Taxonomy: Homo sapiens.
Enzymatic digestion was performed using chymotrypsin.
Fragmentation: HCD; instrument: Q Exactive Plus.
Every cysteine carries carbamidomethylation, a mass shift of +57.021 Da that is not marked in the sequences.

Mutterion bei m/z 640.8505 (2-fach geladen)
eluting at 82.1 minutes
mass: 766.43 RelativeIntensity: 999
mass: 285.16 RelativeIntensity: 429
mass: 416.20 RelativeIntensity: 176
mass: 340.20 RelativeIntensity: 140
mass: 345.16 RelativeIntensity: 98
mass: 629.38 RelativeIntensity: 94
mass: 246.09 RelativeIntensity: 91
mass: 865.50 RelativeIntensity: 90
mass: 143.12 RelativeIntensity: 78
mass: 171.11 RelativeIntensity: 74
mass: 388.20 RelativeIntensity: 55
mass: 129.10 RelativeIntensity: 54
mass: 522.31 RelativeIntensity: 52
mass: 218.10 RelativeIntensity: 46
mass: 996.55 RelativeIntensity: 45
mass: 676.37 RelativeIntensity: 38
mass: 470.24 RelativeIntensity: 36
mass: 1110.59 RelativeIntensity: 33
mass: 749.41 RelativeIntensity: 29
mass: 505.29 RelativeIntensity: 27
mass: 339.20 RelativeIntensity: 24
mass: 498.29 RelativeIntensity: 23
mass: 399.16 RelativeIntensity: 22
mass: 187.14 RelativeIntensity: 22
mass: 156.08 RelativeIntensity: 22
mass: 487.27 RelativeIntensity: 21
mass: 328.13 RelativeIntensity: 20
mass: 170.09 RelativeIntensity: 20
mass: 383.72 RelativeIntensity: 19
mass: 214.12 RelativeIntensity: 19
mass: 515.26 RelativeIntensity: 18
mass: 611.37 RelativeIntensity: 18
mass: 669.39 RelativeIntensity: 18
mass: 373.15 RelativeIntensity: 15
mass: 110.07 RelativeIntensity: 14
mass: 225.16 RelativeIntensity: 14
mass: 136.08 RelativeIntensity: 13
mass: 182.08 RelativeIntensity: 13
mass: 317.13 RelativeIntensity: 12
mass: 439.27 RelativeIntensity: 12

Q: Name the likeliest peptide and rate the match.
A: AVNMVPFPRLH (confidence 99%)

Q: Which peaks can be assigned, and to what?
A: 156.08 (y1 +H); 522.31 (y4 +PRL); 669.39 (y5 +F); 766.43 (y6 +P); 383.72 (y6++); 865.50 (y7 +V); 996.55 (y8 +M); 1110.59 (y9 +N); 171.11 (b2 +AV); 285.16 (b3 +N); 416.20 (b4 +M); 515.26 (b5 +V); 505.29 (y4-NH3); 749.41 (y6-NH3); 399.16 (b4-NH3); 143.12 (a2); 388.20 (a4); 487.27 (a5); 214.12 (int. VN); 218.10 (int. NM-CO); 246.09 (int. NM); 345.16 (int. VNM); 611.37 (int. PFPRL); 110.07 (immonium H)